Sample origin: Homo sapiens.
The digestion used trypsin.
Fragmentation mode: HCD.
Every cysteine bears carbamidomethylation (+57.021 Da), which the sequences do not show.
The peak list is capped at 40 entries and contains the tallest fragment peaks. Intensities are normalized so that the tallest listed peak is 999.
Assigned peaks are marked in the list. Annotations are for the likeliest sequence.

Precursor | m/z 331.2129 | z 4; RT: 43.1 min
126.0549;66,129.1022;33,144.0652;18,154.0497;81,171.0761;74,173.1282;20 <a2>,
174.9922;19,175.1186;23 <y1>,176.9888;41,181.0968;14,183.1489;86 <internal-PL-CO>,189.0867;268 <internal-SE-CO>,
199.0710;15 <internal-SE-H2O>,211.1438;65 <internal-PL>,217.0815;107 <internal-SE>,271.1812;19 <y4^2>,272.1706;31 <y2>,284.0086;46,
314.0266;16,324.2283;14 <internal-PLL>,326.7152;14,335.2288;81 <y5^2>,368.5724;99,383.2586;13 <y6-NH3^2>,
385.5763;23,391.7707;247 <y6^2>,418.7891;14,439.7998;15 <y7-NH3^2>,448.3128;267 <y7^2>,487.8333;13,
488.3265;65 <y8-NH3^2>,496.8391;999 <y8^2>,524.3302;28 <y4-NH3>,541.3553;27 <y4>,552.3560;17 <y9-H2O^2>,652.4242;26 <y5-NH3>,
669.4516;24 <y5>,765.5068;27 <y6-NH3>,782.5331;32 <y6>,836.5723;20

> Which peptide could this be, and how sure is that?
LSEPLLKLRPR 0.99

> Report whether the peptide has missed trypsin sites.
Cleavage did not occur after K7; the total is 1.